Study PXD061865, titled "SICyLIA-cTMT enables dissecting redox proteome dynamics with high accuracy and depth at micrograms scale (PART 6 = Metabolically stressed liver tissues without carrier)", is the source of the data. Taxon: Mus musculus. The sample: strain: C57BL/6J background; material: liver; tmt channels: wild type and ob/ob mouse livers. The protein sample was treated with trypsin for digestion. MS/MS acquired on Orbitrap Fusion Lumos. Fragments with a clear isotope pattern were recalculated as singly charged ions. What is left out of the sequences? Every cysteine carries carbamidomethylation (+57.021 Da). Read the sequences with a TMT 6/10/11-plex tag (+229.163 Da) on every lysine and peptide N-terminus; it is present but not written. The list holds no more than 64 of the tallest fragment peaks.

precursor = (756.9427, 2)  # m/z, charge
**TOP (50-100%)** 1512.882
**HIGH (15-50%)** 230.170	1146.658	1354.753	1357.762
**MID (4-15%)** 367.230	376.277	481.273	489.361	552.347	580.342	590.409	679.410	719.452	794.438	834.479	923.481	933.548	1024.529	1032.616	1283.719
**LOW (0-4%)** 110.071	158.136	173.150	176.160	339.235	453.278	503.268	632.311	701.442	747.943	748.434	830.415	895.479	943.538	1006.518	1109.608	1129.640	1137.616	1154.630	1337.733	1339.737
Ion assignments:
- 376.277: y1
- 489.361: y2
- 590.409: y3
- 719.452: y4
- 834.479: y5
- 933.548: y6
- 1032.616: y7
- 1146.658: y8
- 367.230: b1
- 481.273: b2
- 580.342: b3
- 679.410: b4
- 794.438: b5
- 923.481: b6
- 1024.529: b7
- 1137.616: b8
- 701.442: y4-H2O
- 1129.640: y8-NH3
- 1006.518: b7-H2O
- 339.235: a1
- 453.278: a2
- 552.347: a3
- 747.943: prec-H2O²⁺
- 748.434: prec-NH3²⁺
- 1512.882: prec
- 110.071: imm(H)
- 230.170: intact tag
Match: HNVVDETLK (very high)
Theoretical neutral mass: 1511.8713 Da
Precursor error: -0.3 ppm
Matched intensity: 79%
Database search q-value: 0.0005
From protein: Motile sperm domain-containing protein 2 (Mospd2, Q9CWP6)
Position in protein: 55-63
Organism: Mus musculus
Precursor neutral mass: 1511.871 Da
Order not shown by the fragments: none